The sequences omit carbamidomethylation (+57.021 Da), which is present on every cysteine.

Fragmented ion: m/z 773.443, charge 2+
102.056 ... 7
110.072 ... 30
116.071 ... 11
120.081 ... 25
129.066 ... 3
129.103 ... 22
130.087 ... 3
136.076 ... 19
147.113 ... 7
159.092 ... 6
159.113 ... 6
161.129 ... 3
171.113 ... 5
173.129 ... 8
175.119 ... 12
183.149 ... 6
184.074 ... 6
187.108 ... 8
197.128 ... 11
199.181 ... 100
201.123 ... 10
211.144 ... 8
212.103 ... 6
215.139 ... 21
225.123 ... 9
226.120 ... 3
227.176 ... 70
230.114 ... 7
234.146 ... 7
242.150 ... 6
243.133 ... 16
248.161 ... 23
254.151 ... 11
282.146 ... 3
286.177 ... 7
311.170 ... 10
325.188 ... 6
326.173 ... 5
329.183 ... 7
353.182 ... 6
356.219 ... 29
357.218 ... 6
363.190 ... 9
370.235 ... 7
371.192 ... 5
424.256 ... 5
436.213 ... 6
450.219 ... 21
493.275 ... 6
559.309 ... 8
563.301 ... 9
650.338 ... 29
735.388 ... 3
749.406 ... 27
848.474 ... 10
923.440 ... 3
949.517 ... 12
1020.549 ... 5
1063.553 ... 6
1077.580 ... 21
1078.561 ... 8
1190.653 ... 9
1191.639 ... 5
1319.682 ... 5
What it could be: no confident match

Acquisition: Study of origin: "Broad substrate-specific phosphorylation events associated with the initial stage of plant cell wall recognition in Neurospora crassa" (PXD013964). Material from Neurospora crassa was analysed. Conditions of this sample: strain: FGSC 2489; genotype: wild type; medium: Vogel's salts, pre-grown on 2% sucrose; treatment: D-galacturonic acid + L-rhamnose; dose: 1 mM each; time: 2 minute. The peptides result from digestion with trypsin. MS/MS acquired on Q Exactive.